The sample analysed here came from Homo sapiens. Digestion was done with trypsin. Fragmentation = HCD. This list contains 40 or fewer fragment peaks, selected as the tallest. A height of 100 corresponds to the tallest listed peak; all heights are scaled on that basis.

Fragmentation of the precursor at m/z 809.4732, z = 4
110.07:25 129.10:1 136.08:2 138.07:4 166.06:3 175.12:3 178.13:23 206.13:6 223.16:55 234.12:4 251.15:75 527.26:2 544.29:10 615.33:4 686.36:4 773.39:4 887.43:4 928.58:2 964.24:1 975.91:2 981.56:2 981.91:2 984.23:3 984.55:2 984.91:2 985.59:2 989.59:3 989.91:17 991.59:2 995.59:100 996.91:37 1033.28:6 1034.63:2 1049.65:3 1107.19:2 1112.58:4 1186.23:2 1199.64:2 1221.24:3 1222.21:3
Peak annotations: imm(H) at 110.07 | imm(Y) at 136.08 | y1 at 175.12 | a2 at 223.16 | b2 at 251.15 | y5-NH3 at 527.26 | y5 at 544.29 | y6 at 615.33 | y7 at 686.36 | y8 at 773.39 | y9 at 887.43 | y27+++ at 995.59 | y28+++ at 1033.28 | y11 at 1112.58 | y12 at 1199.64
What it could be:
- HLPASYLYRVVLLRLKLSPKNSAAPSGQR (90%)
Theoretical neutral mass: 3233.8513 Da | Error: +3.8 ppm | Explained intensity: 69% | Protein: Raftlin-2 (RFTN2, Q52LD8) | Taxon: Homo sapiens | Residues whose order the peaks leave open: P3-L17, P19-K20, P25-Q28